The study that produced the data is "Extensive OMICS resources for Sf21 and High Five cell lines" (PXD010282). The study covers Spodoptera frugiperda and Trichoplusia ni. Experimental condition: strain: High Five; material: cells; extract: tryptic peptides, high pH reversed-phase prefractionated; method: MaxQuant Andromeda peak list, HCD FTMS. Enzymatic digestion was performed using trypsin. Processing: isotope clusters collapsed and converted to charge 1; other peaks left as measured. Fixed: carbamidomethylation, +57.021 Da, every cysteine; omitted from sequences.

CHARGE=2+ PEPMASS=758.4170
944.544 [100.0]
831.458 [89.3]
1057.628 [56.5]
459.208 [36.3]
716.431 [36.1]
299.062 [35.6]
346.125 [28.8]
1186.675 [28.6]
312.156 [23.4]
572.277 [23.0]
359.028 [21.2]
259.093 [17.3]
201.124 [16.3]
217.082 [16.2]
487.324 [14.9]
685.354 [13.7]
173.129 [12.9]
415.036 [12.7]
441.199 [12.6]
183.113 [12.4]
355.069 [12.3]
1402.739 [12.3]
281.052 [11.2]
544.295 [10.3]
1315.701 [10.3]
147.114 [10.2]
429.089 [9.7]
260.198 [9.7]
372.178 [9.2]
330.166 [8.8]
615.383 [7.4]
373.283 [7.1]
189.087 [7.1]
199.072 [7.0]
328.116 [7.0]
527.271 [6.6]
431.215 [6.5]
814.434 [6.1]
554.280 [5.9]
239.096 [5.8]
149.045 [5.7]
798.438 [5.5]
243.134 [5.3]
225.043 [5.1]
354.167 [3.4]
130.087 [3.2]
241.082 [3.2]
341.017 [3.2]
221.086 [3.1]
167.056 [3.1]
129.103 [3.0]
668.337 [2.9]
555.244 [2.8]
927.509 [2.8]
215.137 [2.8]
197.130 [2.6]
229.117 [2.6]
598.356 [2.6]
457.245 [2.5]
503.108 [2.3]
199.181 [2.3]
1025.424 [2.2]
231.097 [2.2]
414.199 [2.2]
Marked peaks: 129.103 [y1-H2O], 130.087 [y1-NH3], 147.114 [y1], 173.129 [a2], 183.113 [b2-H2O], 189.087 [int SE-CO], 199.072 [int SE-H2O], 201.124 [b2], 215.137 [int EL-CO], 217.082 [int SE], 229.117 [int LD], 231.097 [int EE-CO], 241.082 [int EE-H2O], 243.134 [int EL], 259.093 [int EE], 260.198 [y2], 312.156 [b3-H2O], 328.116 [int SEE-H2O], 330.166 [b3], 346.125 [int SEE], 354.167 [int EEL-H2O], 372.178 [int EEL], 373.283 [y3], 431.215 [a4], 441.199 [b4-H2O], 459.208 [b4], 487.324 [y4], 554.280 [b5-H2O], 598.356 [y5-NH3], 615.383 [y5], 716.431 [y6], 814.434 [y7-NH3], 831.458 [y7], 927.509 [y8-NH3], 944.544 [y8], 1057.628 [y9], 1186.675 [y10], 1315.701 [y11], 1402.739 [y12]
Candidates:
1. LSEELLDTQNLLK, firm
PTMs: none; Monoisotopic mass: 1514.8192 Da; Explained intensity: 76%; Bonds covered: 12 of 12; From protein: Centromere-associated protein E-like isoform X1 (LOC113507252, A0A7E5X0I2); Location: 1298-1310; Organism: Trichoplusia ni